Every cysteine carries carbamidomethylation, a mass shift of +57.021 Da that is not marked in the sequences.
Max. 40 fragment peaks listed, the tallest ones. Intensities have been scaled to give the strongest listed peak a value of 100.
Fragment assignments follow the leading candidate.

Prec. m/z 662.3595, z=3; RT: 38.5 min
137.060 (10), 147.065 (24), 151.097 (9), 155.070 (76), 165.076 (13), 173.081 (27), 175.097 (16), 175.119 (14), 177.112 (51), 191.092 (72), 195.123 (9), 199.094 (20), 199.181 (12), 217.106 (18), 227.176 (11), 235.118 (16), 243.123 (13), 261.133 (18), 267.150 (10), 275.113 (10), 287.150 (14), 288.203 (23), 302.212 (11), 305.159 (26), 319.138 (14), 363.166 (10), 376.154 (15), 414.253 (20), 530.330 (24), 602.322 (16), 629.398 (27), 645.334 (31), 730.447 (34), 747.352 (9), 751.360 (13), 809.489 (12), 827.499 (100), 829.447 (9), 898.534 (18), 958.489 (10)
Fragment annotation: y1 175.119, y2 288.203, y4 530.330, y5 629.398, y6 730.447, y7 827.499, y7²⁺ 414.253, y8 898.534, b2 227.176, b5 602.322, b7 829.447, b8 958.489, y7-H2O 809.489, a2 199.181, int. LM[Oxidation]D 376.154
Shortlist:
#1 ILLM[Oxidation]DLNEEAPTVLELR [0.99]
Mods: oxidation on M4
Formula: C87H149N21O29S
Intensity explained: 39%
Backbone bonds with an ion: 11 of 16
Source protein: Paraoxonase (PON1, A0A452QQ23)
Observed mass: 1984.057 Da

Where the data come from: Organism(s): Ursus arctos arctos. Sample conditions: material: blood plasma (EDTA); extract: 50K MWCO filter permeate. Proteolytic enzyme: trypsin. Precursors were fragmented using HCD; instrument: Q Exactive HF.